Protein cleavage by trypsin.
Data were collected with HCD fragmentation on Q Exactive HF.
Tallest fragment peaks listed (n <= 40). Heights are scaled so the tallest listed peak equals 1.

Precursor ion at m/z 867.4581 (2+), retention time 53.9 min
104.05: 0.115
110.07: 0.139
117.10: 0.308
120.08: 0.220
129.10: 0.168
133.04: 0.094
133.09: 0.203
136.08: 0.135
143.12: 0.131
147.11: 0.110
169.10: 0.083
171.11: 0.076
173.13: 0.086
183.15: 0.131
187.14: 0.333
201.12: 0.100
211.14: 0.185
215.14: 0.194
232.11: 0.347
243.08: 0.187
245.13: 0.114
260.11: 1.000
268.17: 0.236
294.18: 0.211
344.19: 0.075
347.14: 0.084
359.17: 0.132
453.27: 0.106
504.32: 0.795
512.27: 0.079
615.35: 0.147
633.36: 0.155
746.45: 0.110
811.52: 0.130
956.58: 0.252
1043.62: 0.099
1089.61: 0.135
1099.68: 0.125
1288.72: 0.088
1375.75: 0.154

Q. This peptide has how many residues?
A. The peptide is 16 residues long.

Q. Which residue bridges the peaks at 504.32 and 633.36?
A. Between the peaks lies a gap of 129.04, matching glutamate (E), for which the residue mass is 129.04.

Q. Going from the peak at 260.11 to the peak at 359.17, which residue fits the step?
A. Gap: 99.06 | Match: valine (V) | Residue mass: 99.07

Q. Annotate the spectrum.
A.
* 147.11 = y1 +K
* 294.18 = y2 +F
* 504.32 = y4 +PL
* 633.36 = y5 +E
* 746.45 = y6 +I
* 956.58 = y8 +PI
* 1043.62 = y9 +S
* 1288.72 = y12 +GST
* 1375.75 = y13 +S
* 260.11 = b2 +VC(cam)
* 359.17 = b3 +V
* 129.10 = y1-H2O
* 615.35 = y5-H2O
* 232.11 = a2
* 183.15 = internal-PI-CO
* 211.14 = internal-PI
* 347.14 = internal-C(cam)VS
* 453.27 = internal-PIIE
* 120.08 = imm(F)
* 133.04 = imm(C(cam))

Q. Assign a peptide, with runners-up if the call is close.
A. VC(cam)VSGSTSPIIEPLFK
Assignment confidence: near certain